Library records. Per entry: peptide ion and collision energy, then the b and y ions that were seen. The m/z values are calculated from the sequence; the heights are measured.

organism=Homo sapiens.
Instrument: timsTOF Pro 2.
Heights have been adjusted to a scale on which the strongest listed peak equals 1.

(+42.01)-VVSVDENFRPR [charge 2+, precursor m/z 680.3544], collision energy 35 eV
671.325 [0.892] b6
818.427 [0.856] y6
933.454 [0.600] y7
1032.522 [0.497] y8
1119.554 [0.461] y9
1185.590 [1.000] b10

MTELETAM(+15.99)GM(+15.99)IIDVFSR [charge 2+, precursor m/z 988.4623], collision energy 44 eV
262.151 [0.900] y2
362.138 [0.514] b3
409.219 [0.608] y3
475.222 [0.779] b4
604.265 [0.365] b5
623.315 [1.000] y5
705.312 [0.381] b6
736.399 [0.475] y6
776.349 [0.685] b7
849.483 [0.431] y7
923.385 [0.309] b8
980.406 [0.680] b9
996.518 [0.072] y8
1053.540 [0.365] y9
1200.575 [0.680] y10
1240.526 [0.613] b11
1271.612 [0.414] y11
1372.660 [0.829] y12
1501.703 [0.215] y13
1567.705 [0.249] b14

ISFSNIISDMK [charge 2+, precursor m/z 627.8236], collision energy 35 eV
278.153 [0.659] y2
480.212 [0.958] y4
549.267 [0.539] b5
593.296 [1.000] y5
662.351 [0.749] b6
706.380 [0.551] y6
820.423 [0.138] y7
907.455 [0.946] y8
1054.524 [0.796] y9
1141.556 [0.473] y10

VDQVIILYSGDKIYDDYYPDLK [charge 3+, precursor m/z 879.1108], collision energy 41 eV
260.197 [1.000] y2
343.161 [0.245] b3
442.230 [0.477] b4
555.314 [0.747] b5
668.398 [0.148] b6
781.482 [0.333] b7
798.403 [0.346] y6
802.878 [0.722] y13^2
913.430 [0.456] y7
919.465 [0.367] b16^2
927.925 [0.831] y15^2
984.467 [0.384] y16^2
1028.457 [0.388] y8
1041.009 [0.945] y17^2
1097.551 [0.586] y18^2
1147.086 [0.506] y19^2
1191.521 [0.325] y9
1203.626 [0.544] b11
1268.628 [0.536] y21^2
1331.721 [0.426] b12
1444.805 [0.283] b13